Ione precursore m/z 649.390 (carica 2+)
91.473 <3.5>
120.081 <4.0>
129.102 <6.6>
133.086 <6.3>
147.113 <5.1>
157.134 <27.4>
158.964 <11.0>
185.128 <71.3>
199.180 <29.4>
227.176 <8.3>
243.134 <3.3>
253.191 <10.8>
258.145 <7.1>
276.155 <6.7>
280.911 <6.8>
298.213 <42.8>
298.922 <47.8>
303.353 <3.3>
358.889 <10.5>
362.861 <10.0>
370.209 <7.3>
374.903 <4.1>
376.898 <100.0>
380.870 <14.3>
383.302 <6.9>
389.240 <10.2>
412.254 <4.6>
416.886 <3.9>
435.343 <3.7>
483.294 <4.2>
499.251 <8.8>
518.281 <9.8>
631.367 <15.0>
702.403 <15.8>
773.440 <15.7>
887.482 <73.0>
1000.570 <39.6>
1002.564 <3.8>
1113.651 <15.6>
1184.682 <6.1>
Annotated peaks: 147.11: y1 +K | 276.16: y2 +E | 389.24: y3 +I | 518.28: y4 +E | 631.37: y5 +L | 702.40: y6 +A | 773.44: y7 +A | 887.48: y8 +N | 1000.57: y9 +I | 1113.65: y10 +L | 1184.68: y11 +A | 185.13: b2 +IA | 298.21: b3 +L | 129.10: y1-H2O | 258.15: y2-H2O | 157.13: a2 | 199.18: int. LI-CO | 227.18: int. LI | 243.13: int. LE | 370.21: int. INAA | 412.25: int. ALIN
Putative IDs:
#1 IALINAALEIEK: 99%
Chemical formula: C59H104N14O18; Calculated mass: 1296.7653 Da; Intensity explained: 61%; Bond coverage: 11 of 11; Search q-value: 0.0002; From protein: Archaeal thermosome (thsA, A0A060HVX6); Location: 243-254; Observed mass: 1296.765 Da; Order taken from the database: none

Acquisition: The sample under study is from Nitrososphaera viennensis EN76. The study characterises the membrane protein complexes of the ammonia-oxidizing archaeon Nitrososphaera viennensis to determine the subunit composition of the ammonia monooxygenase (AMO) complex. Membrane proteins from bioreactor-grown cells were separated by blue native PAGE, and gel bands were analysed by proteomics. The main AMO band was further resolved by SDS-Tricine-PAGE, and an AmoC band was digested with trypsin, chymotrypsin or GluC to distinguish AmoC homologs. Conditions of this sample: strain: EN76; material: membrane fraction; medium: freshwater medium with ammonium chloride and pyruvate; setting: continuous bioreactor culture; extract: n-dodecyl-beta-D-maltoside solubilised membrane proteins, gel bands. The peptides result from digestion with trypsin. MS used: Q Exactive HF. Where isotope peaks gave a fragment's charge, it was converted to its singly charged m/z.